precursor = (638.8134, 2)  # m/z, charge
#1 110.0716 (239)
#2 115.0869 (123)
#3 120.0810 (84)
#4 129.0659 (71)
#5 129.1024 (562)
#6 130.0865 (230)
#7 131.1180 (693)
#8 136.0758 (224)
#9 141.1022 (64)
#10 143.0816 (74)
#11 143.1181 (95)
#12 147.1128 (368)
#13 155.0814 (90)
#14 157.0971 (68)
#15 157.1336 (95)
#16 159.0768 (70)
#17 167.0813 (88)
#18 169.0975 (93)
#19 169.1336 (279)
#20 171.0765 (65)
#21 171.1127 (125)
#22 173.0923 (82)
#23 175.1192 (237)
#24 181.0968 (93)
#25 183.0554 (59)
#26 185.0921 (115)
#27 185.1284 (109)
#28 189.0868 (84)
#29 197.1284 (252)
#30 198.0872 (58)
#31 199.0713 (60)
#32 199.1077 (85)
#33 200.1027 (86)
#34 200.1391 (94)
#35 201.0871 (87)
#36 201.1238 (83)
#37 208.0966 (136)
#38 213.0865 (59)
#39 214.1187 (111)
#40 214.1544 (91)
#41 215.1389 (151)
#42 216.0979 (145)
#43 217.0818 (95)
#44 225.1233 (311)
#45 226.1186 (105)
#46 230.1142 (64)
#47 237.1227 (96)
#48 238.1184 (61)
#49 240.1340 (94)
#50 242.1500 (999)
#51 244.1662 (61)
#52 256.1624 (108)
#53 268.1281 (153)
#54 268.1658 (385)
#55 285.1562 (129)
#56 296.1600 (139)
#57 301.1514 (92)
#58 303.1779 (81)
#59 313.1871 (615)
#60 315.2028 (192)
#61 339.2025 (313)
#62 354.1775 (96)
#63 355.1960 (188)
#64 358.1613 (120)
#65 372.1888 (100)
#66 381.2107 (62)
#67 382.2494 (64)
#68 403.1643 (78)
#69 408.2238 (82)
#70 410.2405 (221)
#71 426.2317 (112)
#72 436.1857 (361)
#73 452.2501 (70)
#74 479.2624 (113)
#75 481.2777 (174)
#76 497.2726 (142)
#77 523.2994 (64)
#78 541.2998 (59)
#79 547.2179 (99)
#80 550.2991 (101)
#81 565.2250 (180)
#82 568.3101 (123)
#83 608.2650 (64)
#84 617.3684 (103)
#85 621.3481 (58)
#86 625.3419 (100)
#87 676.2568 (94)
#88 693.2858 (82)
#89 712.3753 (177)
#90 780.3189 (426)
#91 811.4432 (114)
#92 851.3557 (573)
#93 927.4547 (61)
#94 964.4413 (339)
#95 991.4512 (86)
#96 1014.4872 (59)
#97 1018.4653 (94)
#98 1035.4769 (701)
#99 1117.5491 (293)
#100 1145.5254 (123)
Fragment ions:
- y1-H2O, 129.1024
- y1-NH3, 130.0865
- y1, 147.1128
- a2, 214.1544
- b2-NH3, 225.1233
- b2, 242.1500
- b3-NH3, 296.1600
- b3, 313.1871
- y3, 436.1857
- y4-H2O, 547.2179
- y4, 565.2250
- y5-NH3, 676.2568
- y5, 693.2858
- y6, 780.3189
- y7, 851.3557
- y8, 964.4413
- y9, 1035.4769
- y10-H2O, 1145.5254
Rank 1: LQALASQEC[Carbamidomethyl]EK
Probability correct: 99%
Monoisotopic mass: 1275.6129 Da
Share of listed intensity explained: 39%
Cleavages seen: 8 of 10
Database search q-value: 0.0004
Species: Spodoptera frugiperda
Residues the ladder does not order: L1-Q2, C9-E10

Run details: The study covers Spodoptera frugiperda and Trichoplusia ni. The sample: strain: Sf21; material: cells; extract: tryptic peptides, high pH reversed-phase prefractionated; method: MaxQuant Andromeda peak list, HCD FTMS. Protease: trypsin. Peaks come from MaxQuant's processed lists, in which most multiply charged fragments are given as 1+.